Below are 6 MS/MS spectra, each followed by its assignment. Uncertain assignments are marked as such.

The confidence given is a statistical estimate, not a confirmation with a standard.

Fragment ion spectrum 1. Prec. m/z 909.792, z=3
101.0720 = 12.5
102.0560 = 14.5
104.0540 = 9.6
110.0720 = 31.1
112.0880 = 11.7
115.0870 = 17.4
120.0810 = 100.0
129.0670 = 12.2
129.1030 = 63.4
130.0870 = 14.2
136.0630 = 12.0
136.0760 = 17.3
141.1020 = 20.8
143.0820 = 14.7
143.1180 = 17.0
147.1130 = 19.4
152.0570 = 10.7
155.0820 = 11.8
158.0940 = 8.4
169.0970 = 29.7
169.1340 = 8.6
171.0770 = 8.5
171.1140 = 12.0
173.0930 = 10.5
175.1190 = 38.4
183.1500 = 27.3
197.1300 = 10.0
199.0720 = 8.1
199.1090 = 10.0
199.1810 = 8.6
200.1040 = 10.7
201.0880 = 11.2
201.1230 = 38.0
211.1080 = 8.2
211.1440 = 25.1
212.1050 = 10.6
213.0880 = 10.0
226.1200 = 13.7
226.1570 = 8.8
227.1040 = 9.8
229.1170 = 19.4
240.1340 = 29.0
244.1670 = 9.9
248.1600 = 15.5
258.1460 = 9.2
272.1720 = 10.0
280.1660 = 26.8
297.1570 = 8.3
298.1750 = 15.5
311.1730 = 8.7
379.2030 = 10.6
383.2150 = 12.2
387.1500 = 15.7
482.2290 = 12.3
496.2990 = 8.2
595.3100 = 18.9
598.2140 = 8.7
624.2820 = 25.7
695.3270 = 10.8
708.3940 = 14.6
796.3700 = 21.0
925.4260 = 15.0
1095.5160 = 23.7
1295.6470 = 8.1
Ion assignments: 147.11 y1, 248.16 y2, 379.20 y3, 624.28 y6, 695.33 y7, 796.37 y8, 925.43 y9, 1095.52 y11, 1295.65 y13, 598.21 b5, 129.10 y1-H2O, 130.09 y1-NH3, 171.08 b2-H3PO4, 387.15 b4-H3PO4, 102.06 Imm-E, 104.05 Imm-M
Interpretation: S(ph)TSEILLLDVAPLSLGIETAGGMMTK (uncertain, 60%); else ST(ph)SEILLLDVAPLSLGIETAGGMMTK (outside chance, 15%); else STS(ph)EILLLDVAPLSLGIETAGGMMTK (outside chance, 15%)
These differ only in where the modification sits.

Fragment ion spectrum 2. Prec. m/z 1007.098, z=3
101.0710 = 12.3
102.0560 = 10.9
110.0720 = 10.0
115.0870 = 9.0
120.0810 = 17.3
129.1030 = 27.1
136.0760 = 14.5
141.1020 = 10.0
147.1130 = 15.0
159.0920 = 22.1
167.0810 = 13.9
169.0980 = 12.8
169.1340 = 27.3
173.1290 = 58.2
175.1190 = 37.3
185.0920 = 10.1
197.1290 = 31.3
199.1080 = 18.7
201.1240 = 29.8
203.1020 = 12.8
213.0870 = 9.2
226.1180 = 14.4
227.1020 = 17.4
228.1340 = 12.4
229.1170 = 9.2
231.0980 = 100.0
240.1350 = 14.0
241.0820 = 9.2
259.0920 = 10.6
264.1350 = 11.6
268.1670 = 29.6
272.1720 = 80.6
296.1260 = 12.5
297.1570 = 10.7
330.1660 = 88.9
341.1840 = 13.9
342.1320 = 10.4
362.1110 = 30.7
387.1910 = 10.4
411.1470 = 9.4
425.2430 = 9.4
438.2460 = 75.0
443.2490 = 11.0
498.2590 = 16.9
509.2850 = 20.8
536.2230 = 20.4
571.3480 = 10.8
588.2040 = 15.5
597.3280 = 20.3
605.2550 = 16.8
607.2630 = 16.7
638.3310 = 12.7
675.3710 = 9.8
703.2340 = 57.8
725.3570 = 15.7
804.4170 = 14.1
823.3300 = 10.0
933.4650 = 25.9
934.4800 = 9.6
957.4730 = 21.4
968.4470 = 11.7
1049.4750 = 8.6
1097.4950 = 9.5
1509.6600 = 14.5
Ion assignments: 175.12 y1, 272.17 y2, 536.22 y4, 607.26 y5, 823.33 y7, 231.10 b2, 330.17 b3, 443.25 b4, 438.25 y4-H3PO4, 509.29 y5-H3PO4, 638.33 y6-H3PO4, 725.36 y7-H3PO4, 968.45 y9-H3PO4, 1097.50 y10-H3PO4, 213.09 b2-H2O, 425.24 b4-H2O, 203.10 a2, 141.10 int. AP-CO, 169.10 int. AP, 169.13 int. PV-CO, 197.13 int. PV, 199.11 int. PE-CO, 201.12 int. EV-CO, 227.10 int. PE, 229.12 int. EV, 268.17 int. PVA, 342.13 int. PED, 362.11 int. PPS(ph), 588.20 int. PPS(ph)PE, 703.23 int. PPS(ph)PED, 101.07 Imm-Q, 102.06 Imm-E, 159.09 Imm-W
Interpretation: TEVLPVAPPS(ph)PEDPEWEDQSEAPS(ph)PR (probable, 90%)
Bond coverage: 8 of 25

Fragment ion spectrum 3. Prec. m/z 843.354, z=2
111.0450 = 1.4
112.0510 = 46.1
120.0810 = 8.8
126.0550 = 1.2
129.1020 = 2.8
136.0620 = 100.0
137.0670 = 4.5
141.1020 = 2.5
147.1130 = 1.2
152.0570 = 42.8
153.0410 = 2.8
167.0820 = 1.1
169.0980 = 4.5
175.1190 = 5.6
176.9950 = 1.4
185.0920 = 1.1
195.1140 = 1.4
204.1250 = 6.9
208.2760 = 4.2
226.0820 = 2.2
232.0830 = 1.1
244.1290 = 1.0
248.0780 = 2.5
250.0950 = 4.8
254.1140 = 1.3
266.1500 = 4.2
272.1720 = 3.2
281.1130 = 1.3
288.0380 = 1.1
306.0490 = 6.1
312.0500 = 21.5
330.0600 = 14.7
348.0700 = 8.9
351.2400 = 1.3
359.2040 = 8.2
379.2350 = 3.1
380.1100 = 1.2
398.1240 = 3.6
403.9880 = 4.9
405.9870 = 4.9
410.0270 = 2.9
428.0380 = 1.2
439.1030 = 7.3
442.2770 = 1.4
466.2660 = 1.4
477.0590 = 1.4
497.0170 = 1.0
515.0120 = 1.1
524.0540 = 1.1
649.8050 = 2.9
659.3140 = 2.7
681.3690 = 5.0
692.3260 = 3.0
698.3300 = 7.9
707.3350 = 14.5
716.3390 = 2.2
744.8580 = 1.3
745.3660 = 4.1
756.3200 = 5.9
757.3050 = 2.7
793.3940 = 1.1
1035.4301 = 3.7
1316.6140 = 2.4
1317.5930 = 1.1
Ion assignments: 175.12 y1, 359.20 y3, 756.32 y15^2+, 659.31 y7-H3PO4, 1035.43 y11-H3PO4, 1316.61 y14-H3PO4, 707.34 y15-H3PO4^2+, 254.11 b3-H2O, 244.13 a3
Interpretation: SSPPALSSSDSGSS(ph)PSR (uncertain, 45%); else SSPPALS(ph)SSDSGSSPSR (outside chance, 10%); else SSPPALSSSDS(ph)GSSPSR (outside chance, 10%); else SSPPALSSSDSGS(ph)SPSR (outside chance, 10%); else another sequence or form (outside chance, 25%)
These differ only in where the modification sits.

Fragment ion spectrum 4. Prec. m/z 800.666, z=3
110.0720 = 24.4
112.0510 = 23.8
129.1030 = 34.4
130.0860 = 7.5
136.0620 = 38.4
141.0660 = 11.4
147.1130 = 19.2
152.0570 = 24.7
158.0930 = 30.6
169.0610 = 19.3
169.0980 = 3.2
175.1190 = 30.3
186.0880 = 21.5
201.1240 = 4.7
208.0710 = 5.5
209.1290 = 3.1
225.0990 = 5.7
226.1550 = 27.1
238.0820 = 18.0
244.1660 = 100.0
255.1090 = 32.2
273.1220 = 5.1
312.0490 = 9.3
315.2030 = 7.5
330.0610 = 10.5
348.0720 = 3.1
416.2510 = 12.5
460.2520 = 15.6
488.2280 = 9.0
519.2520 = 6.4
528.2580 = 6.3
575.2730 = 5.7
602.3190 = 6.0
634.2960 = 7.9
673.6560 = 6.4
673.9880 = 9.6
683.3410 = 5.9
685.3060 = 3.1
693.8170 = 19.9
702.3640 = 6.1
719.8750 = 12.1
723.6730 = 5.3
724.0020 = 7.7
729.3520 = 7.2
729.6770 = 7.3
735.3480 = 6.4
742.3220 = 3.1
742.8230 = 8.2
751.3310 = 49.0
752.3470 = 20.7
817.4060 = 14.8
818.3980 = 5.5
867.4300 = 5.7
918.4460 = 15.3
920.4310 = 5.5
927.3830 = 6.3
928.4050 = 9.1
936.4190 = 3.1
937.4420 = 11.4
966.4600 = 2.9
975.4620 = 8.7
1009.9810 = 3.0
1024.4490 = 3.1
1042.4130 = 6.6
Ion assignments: 147.11 y1, 244.17 y2, 315.20 y3, 416.25 y4, 602.32 y6, 817.41 y8, 918.45 y9, 528.26 y10^2+, 634.30 y12^2+, 1024.45 y19^2+, 186.09 b2, 129.10 y1-H2O, 130.09 y1-NH3, 226.16 y2-H2O, 519.25 y10-H2O^2+, 867.43 y17-H3PO4^2+, 975.46 y19-H3PO4^2+, 169.06 b2-NH3, 255.11 b3-H3PO4, 158.09 a2, 169.10 int. AP, 273.12 int. TNG, 110.07 Imm-H
Interpretation: NAS(ph)TDALRGS(ph)PDHTTNGETAPK (probable, 90%); else NAST(ph)DALRGS(ph)PDHTTNGETAPK (outside chance, 10%)
These differ only in where the modification sits.
Bond coverage: 11 of 21

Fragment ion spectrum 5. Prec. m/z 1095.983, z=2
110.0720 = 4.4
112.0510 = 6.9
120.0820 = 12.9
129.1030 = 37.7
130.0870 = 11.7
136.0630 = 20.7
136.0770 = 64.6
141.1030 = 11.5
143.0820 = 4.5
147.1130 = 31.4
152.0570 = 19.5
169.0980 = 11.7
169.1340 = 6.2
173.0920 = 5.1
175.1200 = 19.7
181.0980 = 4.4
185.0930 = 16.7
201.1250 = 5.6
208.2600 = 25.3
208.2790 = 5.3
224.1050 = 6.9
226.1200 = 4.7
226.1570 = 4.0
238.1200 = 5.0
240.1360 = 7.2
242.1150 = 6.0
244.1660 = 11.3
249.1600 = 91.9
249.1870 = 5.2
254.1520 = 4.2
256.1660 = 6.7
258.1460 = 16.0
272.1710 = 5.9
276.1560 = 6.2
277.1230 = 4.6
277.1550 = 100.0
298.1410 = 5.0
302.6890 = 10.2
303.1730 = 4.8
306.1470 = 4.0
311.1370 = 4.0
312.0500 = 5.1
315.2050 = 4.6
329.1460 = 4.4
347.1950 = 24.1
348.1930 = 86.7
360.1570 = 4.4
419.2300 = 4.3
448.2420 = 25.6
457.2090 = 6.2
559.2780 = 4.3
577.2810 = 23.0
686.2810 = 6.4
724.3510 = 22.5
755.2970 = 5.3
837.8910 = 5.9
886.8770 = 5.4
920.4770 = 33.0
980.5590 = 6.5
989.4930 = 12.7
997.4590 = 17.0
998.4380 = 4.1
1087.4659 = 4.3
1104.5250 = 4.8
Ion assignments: 147.11 y1, 276.16 y2, 347.20 y3, 448.24 y4, 577.28 y5, 724.35 y6, 920.48 y8, 1087.47 y9, 886.88 y16^2+, 277.16 b2, 348.19 b3, 419.23 b4, 129.10 y1-H2O, 130.09 y1-NH3, 258.15 y2-H2O, 559.28 y5-H2O, 989.49 y9-H3PO4, 1104.53 y10-H3PO4, 837.89 y16-H3PO4^2+, 249.16 a2, 141.10 int. AP-CO, 143.08 int. AA, 169.10 int. AP, 173.09 int. TA, 185.09 int. PS, 224.11 int. PSG-H2O, 240.14 int. AAP, 242.12 int. PSG, 256.17 int. IAA, 329.15 int. PSGS, 120.08 Imm-F, 136.08 Imm-Y
Interpretation: YIAAPSGSQNDS(ph)PVFETAEK (secure, 99%)
Bond coverage: 11 of 19

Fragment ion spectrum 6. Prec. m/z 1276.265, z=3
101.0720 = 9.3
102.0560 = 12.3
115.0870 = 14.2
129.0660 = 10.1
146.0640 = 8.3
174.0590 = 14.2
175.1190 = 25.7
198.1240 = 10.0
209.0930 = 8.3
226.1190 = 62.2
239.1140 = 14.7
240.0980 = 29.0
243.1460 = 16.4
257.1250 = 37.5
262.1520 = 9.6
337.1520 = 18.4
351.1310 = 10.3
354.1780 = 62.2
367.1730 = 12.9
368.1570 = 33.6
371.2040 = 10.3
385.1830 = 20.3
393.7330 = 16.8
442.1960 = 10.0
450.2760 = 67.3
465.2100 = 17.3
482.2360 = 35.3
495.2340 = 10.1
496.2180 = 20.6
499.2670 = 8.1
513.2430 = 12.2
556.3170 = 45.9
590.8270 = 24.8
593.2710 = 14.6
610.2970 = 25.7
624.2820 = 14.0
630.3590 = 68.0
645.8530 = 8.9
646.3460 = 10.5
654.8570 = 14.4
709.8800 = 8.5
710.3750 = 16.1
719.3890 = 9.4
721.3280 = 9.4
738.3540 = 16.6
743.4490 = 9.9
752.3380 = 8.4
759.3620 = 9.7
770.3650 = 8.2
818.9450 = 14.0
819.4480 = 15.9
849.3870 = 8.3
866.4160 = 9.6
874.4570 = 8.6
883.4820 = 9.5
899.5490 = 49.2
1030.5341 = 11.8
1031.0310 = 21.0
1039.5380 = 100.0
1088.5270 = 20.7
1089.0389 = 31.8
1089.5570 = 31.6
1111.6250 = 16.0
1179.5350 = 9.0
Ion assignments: 175.12 y1, 262.15 y2, 630.36 y6, 393.73 y7^2+, 899.55 y8, 450.28 y8^2+, 1111.63 y10, 556.32 y10^2+, 1088.53 y19^2+, 174.06 b1, 590.83 y11-H3PO4^2+, 654.86 y12-H3PO4^2+, 759.36 y13-NH3^2+, 818.95 y15-H3PO4^2+, 1039.54 y19-H3PO4^2+, 146.06 a1, 354.18 int. PQQ, 385.18 int. QQQ, 442.20 int. PSEQ, 482.24 int. PQQQ, 513.24 int. QQQQ, 610.30 int. PQQQQ, 738.35 int. PQQQQQ, 101.07 Imm-Q, 102.06 Imm-E, 819.45 y15-H3PO4^2+ 13C
Interpretation: (ac)-MEPQQQQQQQQQVPSEQSLQQS(ph)PDLRPASLSR (probable, 90%)
Bond coverage: 8 of 31

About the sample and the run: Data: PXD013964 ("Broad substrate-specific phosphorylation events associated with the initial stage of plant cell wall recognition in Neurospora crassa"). The sample was prepared from Neurospora crassa. Peptides were produced with trypsin as the protease. The mass spectrometer was Q Exactive.